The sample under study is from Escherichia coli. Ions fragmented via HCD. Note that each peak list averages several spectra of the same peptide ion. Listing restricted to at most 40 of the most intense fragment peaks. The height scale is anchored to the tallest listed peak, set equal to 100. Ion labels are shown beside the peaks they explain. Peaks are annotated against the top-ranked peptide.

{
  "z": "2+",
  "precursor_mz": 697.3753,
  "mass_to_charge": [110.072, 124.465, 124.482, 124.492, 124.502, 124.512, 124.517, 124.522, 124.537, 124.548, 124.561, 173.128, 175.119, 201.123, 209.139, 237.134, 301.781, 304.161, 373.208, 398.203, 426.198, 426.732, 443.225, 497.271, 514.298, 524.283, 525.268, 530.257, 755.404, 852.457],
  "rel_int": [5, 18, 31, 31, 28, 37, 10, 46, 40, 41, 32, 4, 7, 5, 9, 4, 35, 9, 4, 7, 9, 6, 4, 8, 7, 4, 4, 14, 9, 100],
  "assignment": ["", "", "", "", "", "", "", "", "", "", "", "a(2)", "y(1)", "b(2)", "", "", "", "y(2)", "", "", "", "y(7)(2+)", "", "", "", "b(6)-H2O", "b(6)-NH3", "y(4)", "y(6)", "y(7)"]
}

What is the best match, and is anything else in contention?
  VTGNGLPPKPEER | high

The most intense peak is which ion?
m/z 852.457 is labelled y(7), which refers to the last 7 residues (PPKPEER), charge 1+.

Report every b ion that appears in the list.
b2.

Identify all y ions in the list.
y1, y2, y4, y6 and y7.